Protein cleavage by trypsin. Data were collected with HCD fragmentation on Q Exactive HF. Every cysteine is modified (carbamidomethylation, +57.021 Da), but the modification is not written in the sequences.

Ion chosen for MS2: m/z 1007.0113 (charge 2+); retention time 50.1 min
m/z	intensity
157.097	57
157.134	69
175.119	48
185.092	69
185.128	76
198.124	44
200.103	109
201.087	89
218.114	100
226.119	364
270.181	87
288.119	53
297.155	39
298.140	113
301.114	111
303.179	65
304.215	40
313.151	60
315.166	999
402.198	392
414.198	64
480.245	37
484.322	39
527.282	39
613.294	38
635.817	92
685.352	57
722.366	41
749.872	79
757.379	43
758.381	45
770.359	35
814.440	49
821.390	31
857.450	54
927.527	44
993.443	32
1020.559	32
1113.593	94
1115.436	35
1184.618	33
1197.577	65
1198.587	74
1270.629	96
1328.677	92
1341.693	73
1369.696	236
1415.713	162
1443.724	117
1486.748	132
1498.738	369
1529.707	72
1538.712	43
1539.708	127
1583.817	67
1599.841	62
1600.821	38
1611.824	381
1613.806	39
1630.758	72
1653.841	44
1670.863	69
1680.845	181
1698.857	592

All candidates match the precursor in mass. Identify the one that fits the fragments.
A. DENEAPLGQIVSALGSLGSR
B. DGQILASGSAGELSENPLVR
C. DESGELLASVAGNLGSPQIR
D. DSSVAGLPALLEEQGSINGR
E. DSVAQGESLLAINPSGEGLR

B

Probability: 99%
Assigned peaks: 175.119 (y1), 484.322 (y4), 814.440 (y7), 927.527 (y8), 1113.593 (y10), 1184.618 (y11), 1328.677 (y13), 1415.713 (y14), 1486.748 (y15), 1599.841 (y16), 301.114 (b3), 414.198 (b4), 527.282 (b5), 685.352 (b7), 1529.707 (b16)